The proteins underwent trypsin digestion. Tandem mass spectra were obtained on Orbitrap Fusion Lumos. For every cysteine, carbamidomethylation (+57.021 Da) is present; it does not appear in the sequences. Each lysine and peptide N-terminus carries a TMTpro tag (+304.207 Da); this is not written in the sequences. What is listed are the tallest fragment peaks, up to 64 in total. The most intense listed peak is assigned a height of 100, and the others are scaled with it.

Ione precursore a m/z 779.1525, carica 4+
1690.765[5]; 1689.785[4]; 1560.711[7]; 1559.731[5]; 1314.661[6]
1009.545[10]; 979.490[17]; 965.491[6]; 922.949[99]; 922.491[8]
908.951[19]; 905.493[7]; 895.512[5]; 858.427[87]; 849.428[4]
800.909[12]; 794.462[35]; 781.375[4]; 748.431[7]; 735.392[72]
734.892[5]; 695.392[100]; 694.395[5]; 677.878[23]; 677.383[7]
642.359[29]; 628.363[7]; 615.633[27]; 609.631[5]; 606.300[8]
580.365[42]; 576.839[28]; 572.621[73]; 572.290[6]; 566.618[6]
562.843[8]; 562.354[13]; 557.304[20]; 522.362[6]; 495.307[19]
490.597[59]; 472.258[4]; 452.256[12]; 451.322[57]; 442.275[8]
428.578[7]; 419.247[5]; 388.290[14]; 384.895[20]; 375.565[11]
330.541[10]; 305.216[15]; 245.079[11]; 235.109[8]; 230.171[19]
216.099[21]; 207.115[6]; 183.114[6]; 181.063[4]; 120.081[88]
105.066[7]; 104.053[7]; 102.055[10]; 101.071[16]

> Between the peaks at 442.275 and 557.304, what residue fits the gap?
Here the gap is 115.029, a match for aspartate (D) with its residue mass of 115.027.

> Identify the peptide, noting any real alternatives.
HDKYMADMDELFSQVDEK
Reliability: 0.99
Not ruled out: nothing close

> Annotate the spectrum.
[(695.392, "y3"), (922.949, "b10^2"), (120.081, "imm(F)"), (858.427, "b9^2"), (572.621, "b9^3"), (735.392, "b7^2"), (490.597, "b7^3"), (451.322, "y1"), (580.365, "y2"), (794.462, "y4"), (642.359, "b5^2"), (576.839, "b4^2"), (615.633, "b10^3"), (677.878, "b6^2"), (216.099, "internal-SQ"), (557.304, "b2"), (384.895, "b4^3"), (495.307, "b3^2"), (979.490, "b11^2"), (101.071, "imm(Q)"), (305.216, "whole tag"), (562.354, "y2-H2O"), (800.909, "b8^2"), (452.256, "b6^3"), (245.079, "internal-DE"), (1009.545, "y6"), (330.541, "b3^3"), (102.055, "imm(E)"), (442.275, "b1"), (235.109, "internal-FS"), (677.383, "y3-H2O"), (104.053, "imm(M)"), (905.493, "y5-NH3"), (428.578, "b5^3"), (207.115, "internal-FS-CO"), (849.428, "b9-H2O^2")]

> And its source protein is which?
E3 ubiquitin-protein ligase CHIP (Stub1, Q9WUD1), residues 205 to 222.